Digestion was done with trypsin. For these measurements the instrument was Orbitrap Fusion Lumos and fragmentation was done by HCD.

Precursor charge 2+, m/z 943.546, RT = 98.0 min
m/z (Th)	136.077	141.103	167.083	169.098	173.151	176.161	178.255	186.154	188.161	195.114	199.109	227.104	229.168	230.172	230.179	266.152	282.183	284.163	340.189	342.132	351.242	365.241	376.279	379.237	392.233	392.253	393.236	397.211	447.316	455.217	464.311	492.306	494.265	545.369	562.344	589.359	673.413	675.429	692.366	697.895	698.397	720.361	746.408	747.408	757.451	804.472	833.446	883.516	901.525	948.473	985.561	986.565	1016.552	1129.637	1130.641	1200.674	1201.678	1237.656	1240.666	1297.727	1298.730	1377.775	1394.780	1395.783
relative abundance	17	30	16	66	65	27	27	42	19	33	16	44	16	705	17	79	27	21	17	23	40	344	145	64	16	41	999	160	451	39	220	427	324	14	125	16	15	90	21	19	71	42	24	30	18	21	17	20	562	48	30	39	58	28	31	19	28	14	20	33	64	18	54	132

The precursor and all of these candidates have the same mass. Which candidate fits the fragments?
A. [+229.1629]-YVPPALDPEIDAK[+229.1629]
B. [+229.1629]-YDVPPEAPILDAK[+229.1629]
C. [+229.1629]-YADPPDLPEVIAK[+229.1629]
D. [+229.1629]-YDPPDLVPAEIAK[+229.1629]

It is A, [+229.1629]-YVPPALDPEIDAK[+229.1629]. Count the b and y ions that match: 17 for A, 5 for B, 3 for C and 3 for D.

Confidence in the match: 0.99
Fragment matches: 376.279 [y1+], 447.316 [y2+], 562.344 [y3+], 675.429 [y4+], 804.472 [y5+], 901.525 [y6+], 1016.552 [y7+], 1129.637 [y8+], 1200.674 [y9+], 1297.727 [y10+], 1394.780 [y11+], 697.895 [y11++], 393.236 [b1+], 492.306 [b2+], 589.359 [b3+], 757.451 [b5+], 985.561 [b7+], 883.516 [y6-H2O+], 365.241 [a1+], 464.311 [a2+], 141.103 [int(PA-CO)], 169.098 [int(PA)], 195.114 [int(PP)], 199.109 [int(PE-CO)], 227.104 [int(PE)], 266.152 [int(PPA)], 282.183 [int(PAL)], 340.189 [int(PEI)], 342.132 [int(DPE)], 379.237 [int(PPAL)], 397.211 [int(PALD)], 455.217 [int(LDPE)], 494.265 [int(PPALD)], 136.077 [imm. Y], 230.172 [whole tag], 1130.641 [y8+ M+1]